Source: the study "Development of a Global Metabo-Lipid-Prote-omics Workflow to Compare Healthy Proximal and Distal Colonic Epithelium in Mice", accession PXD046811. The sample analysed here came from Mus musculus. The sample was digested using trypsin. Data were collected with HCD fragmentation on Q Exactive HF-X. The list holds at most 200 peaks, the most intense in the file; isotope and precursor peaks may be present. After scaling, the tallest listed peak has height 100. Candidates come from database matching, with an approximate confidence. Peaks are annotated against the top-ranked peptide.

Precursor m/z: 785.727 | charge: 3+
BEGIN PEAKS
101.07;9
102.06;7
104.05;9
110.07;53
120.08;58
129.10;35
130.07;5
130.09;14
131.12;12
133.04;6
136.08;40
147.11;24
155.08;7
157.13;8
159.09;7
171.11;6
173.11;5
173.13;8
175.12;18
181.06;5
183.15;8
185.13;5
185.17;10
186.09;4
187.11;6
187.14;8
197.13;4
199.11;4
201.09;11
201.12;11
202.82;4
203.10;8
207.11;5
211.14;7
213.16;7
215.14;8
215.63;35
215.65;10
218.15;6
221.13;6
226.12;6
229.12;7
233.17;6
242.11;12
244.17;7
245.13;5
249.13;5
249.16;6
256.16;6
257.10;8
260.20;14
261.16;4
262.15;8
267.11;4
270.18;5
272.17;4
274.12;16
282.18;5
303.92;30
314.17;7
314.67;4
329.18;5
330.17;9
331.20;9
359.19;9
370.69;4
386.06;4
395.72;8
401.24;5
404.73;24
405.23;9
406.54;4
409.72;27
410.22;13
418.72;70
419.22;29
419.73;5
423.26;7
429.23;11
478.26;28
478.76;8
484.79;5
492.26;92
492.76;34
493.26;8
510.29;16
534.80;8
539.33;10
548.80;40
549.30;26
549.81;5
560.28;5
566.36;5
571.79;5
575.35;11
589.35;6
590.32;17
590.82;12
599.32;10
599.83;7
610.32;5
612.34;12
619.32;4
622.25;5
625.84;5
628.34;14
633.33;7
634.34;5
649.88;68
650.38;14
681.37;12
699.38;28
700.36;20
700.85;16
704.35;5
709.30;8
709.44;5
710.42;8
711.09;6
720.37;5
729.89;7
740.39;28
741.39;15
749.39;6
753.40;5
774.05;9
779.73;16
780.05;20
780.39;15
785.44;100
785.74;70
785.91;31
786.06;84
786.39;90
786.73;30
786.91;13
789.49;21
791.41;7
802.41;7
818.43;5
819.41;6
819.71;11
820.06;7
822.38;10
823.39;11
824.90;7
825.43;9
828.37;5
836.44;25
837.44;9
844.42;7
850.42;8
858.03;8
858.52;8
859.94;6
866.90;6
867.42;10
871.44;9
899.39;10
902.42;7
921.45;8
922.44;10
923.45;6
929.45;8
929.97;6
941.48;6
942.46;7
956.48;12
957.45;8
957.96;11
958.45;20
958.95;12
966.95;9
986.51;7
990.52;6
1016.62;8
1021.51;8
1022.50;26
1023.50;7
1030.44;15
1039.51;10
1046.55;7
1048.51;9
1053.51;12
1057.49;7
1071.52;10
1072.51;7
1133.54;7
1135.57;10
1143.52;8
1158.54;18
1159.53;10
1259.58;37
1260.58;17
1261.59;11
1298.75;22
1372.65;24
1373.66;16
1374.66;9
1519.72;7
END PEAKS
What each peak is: 147.11 -> y1 +K, 260.20 -> y2 +L, 423.26 -> y3 +Y, 510.29 -> y4 +S, 710.42 -> y6 +SL, 825.43 -> y7 +D, 956.48 -> y8 +M, 1071.52 -> y9 +D, 1158.54 -> y10 +S, 1259.58 -> y11 +T, 1372.65 -> y12 +L, 1519.72 -> y13 +F, 612.34 -> b6, 699.38 -> b7 +S, 836.44 -> b8 +H, 418.72 -> b8^2+, 492.26 -> b9^2+ +F, 548.80 -> b10^2+ +L, 599.32 -> b11^2+ +T, 700.36 -> b13^2+ +SD, 823.39 -> b15^2+ +MD, 866.90 -> b16^2+ +S, 966.95 -> b18^2+ +LS, 1048.51 -> b19^2+ +Y, 129.10 -> y1-H2O, 130.09 -> y1-NH3, 1053.51 -> y9-H2O, 681.37 -> b7-H2O, 818.43 -> b8-H2O, 819.41 -> b8-NH3, 409.72 -> b8-H2O^2+, 590.32 -> b11-H2O^2+, 957.96 -> b18-H2O^2+, 958.45 -> b18-NH3^2+, 1039.51 -> b19-H2O^2+, 779.73 -> precursor-H2O^3+, 780.05 -> precursor-NH3^3+, 173.13 -> SL-CO internal, 185.17 -> LV-CO internal, 187.11 -> VS internal, 187.14 -> LT-CO internal, 197.13 -> LT-H2O internal, 201.12 -> SL internal, 213.16 -> LV internal, 215.14 -> LT internal, 233.17 -> FL-CO internal, 261.16 -> FL internal, 429.23 -> ELVS internal, 102.06 -> immonium E, 104.05 -> immonium M, 110.07 -> immonium H, 120.08 -> immonium F, 136.08 -> immonium Y, 410.22 -> b8-H2O^2+ M+1, 419.22 -> b8^2+ M+1, 419.73 -> b8^2+ M+2, 492.76 -> b9^2+ M+1, 493.26 -> b9^2+ M+2, 590.82 -> b11-H2O^2+ M+1, 599.83 -> b11^2+ M+1, 780.39 -> precursor-NH3^3+ M+1, 837.44 -> b8 M+1, 958.95 -> b18-NH3^2+ M+1, 1159.53 -> y10 M+1, 1260.58 -> y11 M+1, 1373.66 -> y12 M+1, 1374.66 -> y12 M+2
Best candidate: GRGELVSHFLTSDMDSLSYLK
ID confidence: near certain
Theoretical neutral mass: 2354.1576 Da; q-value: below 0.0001; From protein: Transport and Golgi organization 2 homolog (Tango2, P54797); Location: 87-107; Stretches of unproven order: G1-V6